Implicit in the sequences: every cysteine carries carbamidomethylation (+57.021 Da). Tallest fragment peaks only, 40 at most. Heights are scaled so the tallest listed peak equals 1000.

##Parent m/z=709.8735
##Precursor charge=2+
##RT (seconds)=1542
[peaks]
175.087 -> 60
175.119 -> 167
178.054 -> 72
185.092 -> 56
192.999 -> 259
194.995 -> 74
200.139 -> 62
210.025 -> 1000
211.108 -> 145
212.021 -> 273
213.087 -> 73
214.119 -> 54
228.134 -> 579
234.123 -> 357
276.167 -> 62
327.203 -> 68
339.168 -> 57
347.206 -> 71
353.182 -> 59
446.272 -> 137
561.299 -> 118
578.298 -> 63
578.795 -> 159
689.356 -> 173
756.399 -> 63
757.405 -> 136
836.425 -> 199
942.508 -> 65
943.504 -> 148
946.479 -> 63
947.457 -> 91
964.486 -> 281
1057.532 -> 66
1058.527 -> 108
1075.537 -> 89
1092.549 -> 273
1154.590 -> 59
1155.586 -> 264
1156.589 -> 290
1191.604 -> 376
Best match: VQVQQFQDVATR [0.99]
Formula: C61H99N19O20 | Calculated mass: 1417.7314 Da | Error: +0.8 ppm | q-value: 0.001 | Order not fixed by the main ion series: V1-Q2
Annotation:
175.12  y1
200.14  a2
211.11  b2-NH3
228.13  b2
276.17  y2
327.20  b3
347.21  y3
446.27  y4
561.30  y5
689.36  y6
836.43  y7
946.48  y8-H2O
947.46  y8-NH3
964.49  y8
1092.55  y9
1191.60  y10

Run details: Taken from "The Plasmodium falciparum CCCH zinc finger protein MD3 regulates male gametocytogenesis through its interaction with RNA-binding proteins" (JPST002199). Conditions of this sample: organism: Plasmodium falciparum. The peptides result from digestion with trypsin. Fragmentation = HCD.